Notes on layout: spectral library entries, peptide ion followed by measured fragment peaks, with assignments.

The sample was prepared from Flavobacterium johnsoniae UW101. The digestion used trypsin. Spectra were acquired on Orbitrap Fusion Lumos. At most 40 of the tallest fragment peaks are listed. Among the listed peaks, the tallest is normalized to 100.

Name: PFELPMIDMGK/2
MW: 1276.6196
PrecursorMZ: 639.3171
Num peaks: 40
120.080 7 Imm-F
129.102 5 y1-H2O
147.112 10 y1
178.218 6
201.106 4 internal PM-CO
204.134 14 y2
210.493 5
214.717 4
215.138 4
217.133 75 a2
229.101 11 internal PM
245.129 49 b2
246.742 4
249.123 5 internal FE-CO
277.119 12 internal FE
290.577 4
321.910 4
335.175 19 y3
342.184 6 internal LPM
374.171 70 b3
382.030 4
390.200 5 internal FEL
450.203 21 y4
457.212 39 internal PMID
457.707 5
479.726 5
487.254 7 b4
512.254 7
563.286 17 y5
588.254 9 internal PMIDM
663.285 5
694.326 8 y6
715.345 5 b6
791.379 100 y7
816.044 6
856.129 4
904.465 21 y8
1015.498 6 y9-H2O
1033.510 19 y9
1180.571 17 y10
Match probability: 0.99

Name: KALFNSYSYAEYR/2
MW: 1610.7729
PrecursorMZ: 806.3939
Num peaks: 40
136.075 8 Imm-Y
150.770 7
174.662 7
175.119 8 y1
178.218 17
197.165 10
214.086 17
240.945 8
278.187 9
285.841 9
295.213 11 b3-H2O
296.197 8 b3-NH3
313.224 17 b3
338.183 33 y2
419.046 9
432.297 13 a4
450.815 9
460.292 12 b4
493.686 9
527.899 11
538.261 17 y4
557.311 13 b5-NH3
581.590 12
655.220 9
676.049 9
716.977 9
730.672 9
788.360 31 y6
788.872 10
905.962 10
951.420 28 y7
1038.455 59 y8
1079.411 10
1135.469 13 y9-NH3
1152.496 98 y9
1184.330 10
1299.566 100 y10
1412.647 52 y11
1483.689 45 y12
1484.691 46 y12 M+1
Match probability: 0.99

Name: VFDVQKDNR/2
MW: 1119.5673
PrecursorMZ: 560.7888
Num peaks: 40
120.080 37 Imm-F
129.102 13
147.112 4
175.118 11 y1
187.071 4
187.107 7
215.139 4
219.148 63 a2
228.133 4 internal VQ
247.143 21 b2
263.101 9 internal FD
272.134 6 y2-NH3
289.161 76 y2
322.160 4 y5-NH3 2+
362.170 47 b3
380.207 16 y6 2+
404.187 13 y3
428.271 8
433.244 6
437.721 25 y7 2+
471.255 4 internal DVQK
502.744 4 y8-NH3 2+
511.255 34 y8 2+
530.771 5
531.270 7
532.282 30 y4
552.276 4 precursor-NH3 2+
586.281 6
642.329 6 y5-H2O
643.315 8 y5-NH3
660.340 52 y5
733.350 6
759.407 41 y6
774.431 4
777.396 9
832.415 14 b7
857.407 11 y7-NH3
874.433 100 y7
935.463 4
1021.501 18 y8
Match probability: 0.99